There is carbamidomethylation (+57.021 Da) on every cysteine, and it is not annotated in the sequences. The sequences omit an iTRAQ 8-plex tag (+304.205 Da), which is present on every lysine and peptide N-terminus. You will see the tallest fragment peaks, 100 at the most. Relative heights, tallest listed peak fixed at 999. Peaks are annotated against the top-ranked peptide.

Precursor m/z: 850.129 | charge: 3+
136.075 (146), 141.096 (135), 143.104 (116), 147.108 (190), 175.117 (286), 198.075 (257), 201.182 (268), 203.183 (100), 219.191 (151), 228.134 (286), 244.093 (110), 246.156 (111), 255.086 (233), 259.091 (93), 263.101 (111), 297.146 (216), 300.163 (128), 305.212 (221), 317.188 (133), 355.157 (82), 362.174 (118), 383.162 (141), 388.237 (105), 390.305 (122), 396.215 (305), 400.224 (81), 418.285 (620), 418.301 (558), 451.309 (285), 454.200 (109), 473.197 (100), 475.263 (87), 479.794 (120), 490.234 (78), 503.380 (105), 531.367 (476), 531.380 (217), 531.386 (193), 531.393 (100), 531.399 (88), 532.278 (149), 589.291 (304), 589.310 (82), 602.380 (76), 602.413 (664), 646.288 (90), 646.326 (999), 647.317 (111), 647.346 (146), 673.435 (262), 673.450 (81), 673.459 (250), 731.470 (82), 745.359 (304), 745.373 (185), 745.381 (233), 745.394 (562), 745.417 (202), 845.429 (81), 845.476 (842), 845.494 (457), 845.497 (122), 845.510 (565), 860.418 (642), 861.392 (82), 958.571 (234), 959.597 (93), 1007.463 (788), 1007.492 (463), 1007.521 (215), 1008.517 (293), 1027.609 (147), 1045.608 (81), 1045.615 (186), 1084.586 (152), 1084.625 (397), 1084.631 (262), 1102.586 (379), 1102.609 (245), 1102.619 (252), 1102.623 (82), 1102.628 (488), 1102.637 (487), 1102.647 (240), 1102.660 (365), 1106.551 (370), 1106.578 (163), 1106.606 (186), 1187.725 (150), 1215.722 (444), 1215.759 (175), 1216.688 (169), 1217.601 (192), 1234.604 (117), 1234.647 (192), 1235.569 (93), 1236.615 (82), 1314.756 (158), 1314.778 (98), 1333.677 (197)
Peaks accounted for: 175.12 [y1], 244.09 [int. AGD], 246.16 [y2], 300.16 [y3-NH3], 305.21 [tag ion], 317.19 [y3], 388.24 [y4], 390.31 [a1], 418.30 [b1], 475.26 [y5], 503.38 [a2], 531.38 [b2], 532.28 [y6], 589.31 [y7], 602.41 [b3], 646.33 [y8], 673.46 [b4], 745.39 [y9], 845.51 [b6], 860.42 [y10], 958.57 [b7], 1007.49 [y11], 1027.61 [b8-H2O], 1045.62 [b8], 1084.63 [b9-H2O], 1102.64 [b9], 1106.55 [y12], 1187.73 [a10], 1215.72 [b10], 1217.60 [y13-NH3], 1234.60 [y13], 1314.78 [b11], 1333.68 [y14]
Assignment: LLAAGDLSGLVQVFDVGGGSAAAR
Match probability: 99%
Lower-ranked matches: none close
Molecular formula: C105[13C]7H186N31[15N]O35; Calculated mass: 2547.3964 Da; Matched intensity: 40%; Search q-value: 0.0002

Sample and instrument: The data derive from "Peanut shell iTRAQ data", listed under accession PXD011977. Organism(s): Arachis hypogaea. Conditions of this sample: run type: fraction series; material: shell; extract: high-pH reversed-phase peptide fraction; itraq channels: mixed treatment conditions. enzyme=trypsin. Acquisition was done on TripleTOF 5600.